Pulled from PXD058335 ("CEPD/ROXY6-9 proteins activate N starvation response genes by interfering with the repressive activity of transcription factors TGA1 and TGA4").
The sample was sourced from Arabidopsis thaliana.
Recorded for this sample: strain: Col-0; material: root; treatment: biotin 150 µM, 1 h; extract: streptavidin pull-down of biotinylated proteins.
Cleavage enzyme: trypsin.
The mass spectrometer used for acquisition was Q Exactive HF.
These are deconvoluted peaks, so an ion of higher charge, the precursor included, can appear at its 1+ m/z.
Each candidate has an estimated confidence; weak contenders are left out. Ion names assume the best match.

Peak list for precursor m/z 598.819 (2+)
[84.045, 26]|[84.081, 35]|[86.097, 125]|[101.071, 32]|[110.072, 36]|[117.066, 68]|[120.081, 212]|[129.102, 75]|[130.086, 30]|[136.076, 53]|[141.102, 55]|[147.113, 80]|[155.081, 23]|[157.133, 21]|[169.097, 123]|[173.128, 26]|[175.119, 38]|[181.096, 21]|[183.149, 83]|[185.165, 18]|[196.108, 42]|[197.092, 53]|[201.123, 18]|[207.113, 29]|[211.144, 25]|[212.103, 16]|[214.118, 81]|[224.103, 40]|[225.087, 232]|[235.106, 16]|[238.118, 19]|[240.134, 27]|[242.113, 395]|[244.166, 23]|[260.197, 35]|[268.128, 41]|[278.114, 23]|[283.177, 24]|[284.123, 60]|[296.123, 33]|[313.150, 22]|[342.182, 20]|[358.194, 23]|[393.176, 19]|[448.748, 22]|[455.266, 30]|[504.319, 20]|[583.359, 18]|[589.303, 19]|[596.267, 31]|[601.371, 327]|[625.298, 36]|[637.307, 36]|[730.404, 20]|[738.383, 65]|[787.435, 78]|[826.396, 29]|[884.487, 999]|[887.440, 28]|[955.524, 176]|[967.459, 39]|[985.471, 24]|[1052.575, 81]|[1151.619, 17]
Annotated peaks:
y_1 +K	147.113
y_2 +I	260.197
y_4 +PF	504.319
y_5 +P	601.371
y_7 +GE	787.435
y_8 +P	884.487
y_9 +A	955.524
y_10 +P	1052.575
b_2 +(+57.02)-SP	242.113
b_3 +A	313.150
b_6 +PGE	596.267
y_1-H2O	129.102
y_1-NH3	130.086
b_2-H2O	224.103
a_1	117.066
a_2	214.118
internal PA-CO	141.102
internal PG	155.081
internal PA	169.097
internal PGE	284.123
internal PPF	342.182
internal PPFI	455.266
internal PGEPPF	625.298
immonium E-H2O	84.045
immonium K-NH3	84.081
immonium L/I	86.097
immonium F	120.081
Candidate sequences:
* (+57.02)-SPAPGEPPFIK, probability 0.70